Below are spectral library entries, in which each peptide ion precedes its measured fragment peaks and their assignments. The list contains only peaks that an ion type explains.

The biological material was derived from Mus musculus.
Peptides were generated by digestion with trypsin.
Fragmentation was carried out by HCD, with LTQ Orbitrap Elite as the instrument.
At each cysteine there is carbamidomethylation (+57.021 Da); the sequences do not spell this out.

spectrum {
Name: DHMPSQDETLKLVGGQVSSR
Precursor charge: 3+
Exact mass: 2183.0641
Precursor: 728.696
# Ion m/z	Relative	annotation
175.119	140	y1
215.139	70	int TL
225.099	99	a2
235.083	72	b2-H2O
253.093	999	b2
366.124	69	b3-H2O
384.134	421	b3
428.179	57	int PSQD
633.332	74	y6
690.355	533	y7
789.422	401	y8
852.450	82	y16^2
900.979	558	y17^2
902.507	381	y9
966.501	177	y18^2
1030.598	127	y10
1154.485	72	b10
1244.737	65	y12
}
Confidence in the match: firm, 99%

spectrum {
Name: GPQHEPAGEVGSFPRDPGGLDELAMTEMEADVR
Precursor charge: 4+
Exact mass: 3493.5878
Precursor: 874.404
# Ion m/z	Relative	annotation
120.081	194	imm. F
175.119	249	y1
245.077	154	int DE
274.188	726	y2
389.218	104	y3
460.253	117	y4
549.244	277	b5
589.292	245	y5
647.296	143	b13^2
720.336	328	y6
831.390	193	b16^2
849.377	361	y7
903.401	132	b9
950.427	499	y8
993.470	109	b20^2
1050.986	204	b21^2
1051.493	477	b21^2 isotope
1081.466	401	y9
1115.510	625	b22^2
1116.011	999	b22^2 isotope
1152.511	229	y10
1207.574	241	b24^2
1208.070	426	b24^2 isotope
}
Confidence in the match: firm, 99%